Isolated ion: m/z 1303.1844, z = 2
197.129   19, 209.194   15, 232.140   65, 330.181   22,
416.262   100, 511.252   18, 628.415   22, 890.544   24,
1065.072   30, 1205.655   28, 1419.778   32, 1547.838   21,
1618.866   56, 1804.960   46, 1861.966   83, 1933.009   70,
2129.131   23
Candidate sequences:
- LSFEPVAGGEAQTIEADYVLVAIGR 99%
Mods: none
Calculated monoisotopic mass: 2604.3435 Da
Bond coverage: 12 of 24
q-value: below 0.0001
Protein: Dihydrolipoyl dehydrogenase (CCNA_00346, A0A0H3C3C8)
Position in protein: 250-274
Measured neutral mass: 2604.354 Da
Stretches of unproven order: L1-E4, P5-V6, G9-E10, T13-I14, E15-D17, Y18-V19, L20-V21, A22-I23, G24-R25
Fragment assignments:
197.129   19 <int. PV>, 209.194   15 <n/a>, 232.140   65 <y2>, 330.181   22 <b3-H2O>,
416.262   100 <y4>, 511.252   18 <int. PVAGGE>, 628.415   22 <y6>, 890.544   24 <y8>,
1065.072   30 <y21 2+>, 1205.655   28 <y11>, 1419.778   32 <y13>, 1547.838   21 <y14>,
1618.866   56 <y15>, 1804.960   46 <y17>, 1861.966   83 <y18>, 1933.009   70 <y19>,
2129.131   23 <y21>

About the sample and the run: The biological source of the sample is Caulobacter vibrioides. For digestion, trypsin was used. Fragment spectra were generated by HCD and measured on Q Exactive Plus.